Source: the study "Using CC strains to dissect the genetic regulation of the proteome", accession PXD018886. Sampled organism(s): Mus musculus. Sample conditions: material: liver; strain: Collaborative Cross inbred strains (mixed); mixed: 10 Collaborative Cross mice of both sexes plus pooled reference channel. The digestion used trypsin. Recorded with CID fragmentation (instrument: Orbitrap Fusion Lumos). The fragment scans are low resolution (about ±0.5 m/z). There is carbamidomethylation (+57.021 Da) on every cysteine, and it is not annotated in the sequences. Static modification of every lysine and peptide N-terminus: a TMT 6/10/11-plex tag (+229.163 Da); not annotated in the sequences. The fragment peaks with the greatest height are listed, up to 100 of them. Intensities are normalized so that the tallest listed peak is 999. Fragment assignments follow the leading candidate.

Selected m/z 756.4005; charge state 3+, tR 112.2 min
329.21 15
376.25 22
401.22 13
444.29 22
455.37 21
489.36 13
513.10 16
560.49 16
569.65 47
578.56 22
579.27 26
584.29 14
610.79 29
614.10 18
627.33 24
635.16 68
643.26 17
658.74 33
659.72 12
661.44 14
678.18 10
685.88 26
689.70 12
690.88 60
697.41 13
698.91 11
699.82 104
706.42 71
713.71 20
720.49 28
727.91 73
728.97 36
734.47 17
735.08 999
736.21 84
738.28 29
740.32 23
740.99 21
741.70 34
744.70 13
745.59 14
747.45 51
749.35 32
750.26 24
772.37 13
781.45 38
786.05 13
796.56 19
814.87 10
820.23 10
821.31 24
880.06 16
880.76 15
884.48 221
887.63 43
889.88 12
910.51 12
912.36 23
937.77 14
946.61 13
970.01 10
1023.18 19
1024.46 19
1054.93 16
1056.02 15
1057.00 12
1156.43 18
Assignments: y1 (376.25), b2 (444.29), b10^2 (690.88), b4 (706.42), b11-H2O^2 (738.28), b11^2 (747.45), y12^2 (781.45), y6 (887.63)
Best hit: VDFDTM[Oxidation]STTDLLTALK with a sodium ion in place of a proton (+21.982 Da) (unlocalised) (40%)